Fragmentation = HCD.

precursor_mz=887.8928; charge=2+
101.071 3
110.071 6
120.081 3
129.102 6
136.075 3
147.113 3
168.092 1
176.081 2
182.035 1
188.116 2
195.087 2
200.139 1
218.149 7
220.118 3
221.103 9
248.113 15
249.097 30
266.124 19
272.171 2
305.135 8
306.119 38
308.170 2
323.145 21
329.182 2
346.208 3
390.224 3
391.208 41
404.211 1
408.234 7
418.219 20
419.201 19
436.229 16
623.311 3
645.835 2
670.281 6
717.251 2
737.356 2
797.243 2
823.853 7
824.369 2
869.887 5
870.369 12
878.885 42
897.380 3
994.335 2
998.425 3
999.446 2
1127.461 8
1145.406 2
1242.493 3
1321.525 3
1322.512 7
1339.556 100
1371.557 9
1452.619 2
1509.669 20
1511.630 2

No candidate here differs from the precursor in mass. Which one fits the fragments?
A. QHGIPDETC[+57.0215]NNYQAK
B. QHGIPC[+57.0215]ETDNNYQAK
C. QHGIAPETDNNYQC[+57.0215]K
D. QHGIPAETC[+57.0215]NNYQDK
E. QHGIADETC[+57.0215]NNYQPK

A, QHGIPDETC[+57.0215]NNYQAK. Per candidate, the matched b and y ions number 17 for A, 14 for B, 9 for C, 10 for D and 9 for E.

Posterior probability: 99%
Assigned peaks: 147.11 -> y1, 218.15 -> y2, 346.21 -> y3, 623.31 -> y5, 737.36 -> y6, 897.38 -> y7, 998.43 -> y8, 1127.46 -> y9, 1242.49 -> y10, 1339.56 -> y11, 670.28 -> y11^2, 1452.62 -> y12, 1509.67 -> y13, 823.85 -> y14^2, 266.12 -> b2, 323.15 -> b3, 436.23 -> b4, 129.10 -> y1-H2O, 200.14 -> y2-H2O, 329.18 -> y3-NH3, 1321.53 -> y11-H2O, 1322.51 -> y11-NH3, 248.11 -> b2-H2O, 249.10 -> b2-NH3, 305.14 -> b3-H2O, 306.12 -> b3-NH3, 418.22 -> b4-H2O, 419.20 -> b4-NH3, 101.07 -> a1, 408.23 -> a4, 878.89 -> precursor-H2O^2, 195.09 -> int HG, 308.17 -> int HGI, 717.25 -> int PDETC[+57.0215]N, 110.07 -> immonium H, 136.08 -> immonium Y